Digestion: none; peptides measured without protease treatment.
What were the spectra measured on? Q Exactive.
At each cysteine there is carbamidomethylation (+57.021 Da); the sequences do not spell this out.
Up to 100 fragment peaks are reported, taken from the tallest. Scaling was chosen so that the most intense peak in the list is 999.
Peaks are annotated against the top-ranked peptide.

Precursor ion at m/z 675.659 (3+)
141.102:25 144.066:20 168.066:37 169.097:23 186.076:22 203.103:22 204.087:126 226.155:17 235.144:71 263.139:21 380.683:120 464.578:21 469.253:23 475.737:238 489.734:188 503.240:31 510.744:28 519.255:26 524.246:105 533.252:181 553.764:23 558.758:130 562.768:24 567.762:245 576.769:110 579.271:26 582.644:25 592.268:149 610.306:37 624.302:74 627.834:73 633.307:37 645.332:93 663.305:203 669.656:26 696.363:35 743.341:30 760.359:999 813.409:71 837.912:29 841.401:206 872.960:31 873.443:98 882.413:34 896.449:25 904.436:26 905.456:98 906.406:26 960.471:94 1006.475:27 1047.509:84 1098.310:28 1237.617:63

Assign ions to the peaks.
y6 592.268 | y7 +A 663.305 | y8 +P 760.359 | y8++ 380.683 | y9 +L 873.443 | y10 +S 960.471 | y11 +S 1047.509 | b2 +YV 263.139 | b4 +CR 579.271 | b6 +VY 841.401 | b7++ +H 489.734 | b8++ +S 533.252 | b9++ +S 576.769 | b10++ +L 633.307 | b8-H2O++ 524.246 | b9-H2O++ 567.762 | b10-H2O++ 624.302 | a2 235.144 | a6 813.409 | parent-H2O+++ 669.656 | internal-PA-CO 141.102 | internal-PA 169.097 | internal-PASGR 469.253

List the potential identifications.
YVCRVYHSSLPASGRSAD
Est. probability: 99%

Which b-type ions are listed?
b2, b4, b6, b7, b8, b9 and b10.

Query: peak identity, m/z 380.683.
m/z 380.683 is due to y8++, that is, the last 8 residues (PASGRSAD), charge 2+.

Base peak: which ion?
m/z 760.359 is due to y8, that is, the last 8 residues (PASGRSAD), charge 1+.